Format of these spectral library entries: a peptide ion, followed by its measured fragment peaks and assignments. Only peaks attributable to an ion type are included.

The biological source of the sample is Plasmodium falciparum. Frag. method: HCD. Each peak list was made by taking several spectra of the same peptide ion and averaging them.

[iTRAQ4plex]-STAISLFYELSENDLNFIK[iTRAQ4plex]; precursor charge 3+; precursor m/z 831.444
BEGIN PEAKS
136.0757:43 = immonium Y,
145.1078:17 = cleaved tag,
201.1229:9 = internal IS,
291.2152:100 = y1,
404.2244:30 = b3,
404.2991:51 = y2,
517.3102:47 = b4,
551.3662:37 = y3,
586.3286:72 = b5-H2O,
604.3413:25 = b5,
648.3777:11 = y4-NH3,
665.4099:13 = y4,
699.4125:49 = b6-H2O,
717.4266:12 = b6,
778.4962:10 = y5,
864.4949:33 = b7,
1007.5703:12 = y7
END PEAKS
Probability: 99%

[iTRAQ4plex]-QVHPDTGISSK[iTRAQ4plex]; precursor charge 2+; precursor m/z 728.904
BEGIN PEAKS
110.0713:11 = immonium H,
145.1083:12 = cleaved tag,
209.1400:2 = internal VH-CO,
213.0870:2 = internal PD,
235.1192:5 = internal HP,
237.1350:5 = internal VH,
245.1732:5 = a1,
273.1684:34 = b1,
291.2153:18 = y1,
314.1357:1 = internal PDT,
344.2421:6 = a2,
371.1564:3 = internal PDTG,
372.2371:34 = b2,
378.2476:16 = y2,
447.2682:2 = y3-H2O,
465.2798:31 = y3,
474.7603:3 = y8++,
481.3012:36 = a3,
484.2406:2 = internal PDTGI,
492.2709:2 = b3-NH3,
509.2960:39 = b3,
534.2843:10 = y9-H2O++,
543.2889:8 = y9++,
571.2747:2 = internal PDTGIS,
578.3643:5 = y4,
635.3852:11 = y5,
718.4237:3 = y6-H2O,
719.8998:6 = prec-H2O++,
720.3937:11 = prec-NH3++,
721.3781:8 = b5,
736.4334:36 = y6,
804.4111:5 = b6-H2O,
833.4542:2 = y7-H2O,
834.4347:3 = y7-NH3,
851.4603:12 = y7,
861.4367:2 = b7-H2O,
879.4435:2 = b7,
930.5036:8 = y8-H2O,
948.5135:100 = y8,
992.5289:2 = b8,
1067.5630:5 = y9-H2O,
1085.5719:11 = y9,
1184.6375:5 = y10
END PEAKS
Probability: 99%

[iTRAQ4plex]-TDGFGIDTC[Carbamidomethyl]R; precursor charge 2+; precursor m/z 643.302
BEGIN PEAKS
133.0430:12 = immonium C(cam),
145.1085:29 = cleaved tag,
158.0923:12 = y1-NH3,
175.1190:45 = y1,
217.0818:4 = internal DT,
218.1622:22 = a1,
246.1576:14 = b1,
262.0858:6 = internal TC[Carbamidomethyl],
286.1397:5 = internal GID,
318.1231:18 = y2-NH3,
335.1496:9 = y2,
361.1836:30 = b2,
377.1463:3 = internal DGFG,
418.2068:9 = b3,
419.1707:9 = y3-NH3,
436.1973:100 = y3,
534.1974:7 = y4-NH3,
537.2796:23 = a4,
551.2241:13 = y4,
565.2742:13 = b4,
604.2831:3 = b5-H2O,
622.2950:30 = b5,
634.2954:11 = prec-H2O++,
704.3043:3 = y6-NH3,
707.3852:6 = a6,
721.3299:29 = y6,
735.3800:9 = b6,
850.4069:22 = b7,
868.3990:11 = y7,
908.3936:3 = y8-NH3,
925.4195:74 = y8,
1040.4468:30 = y9
END PEAKS
Probability: 99%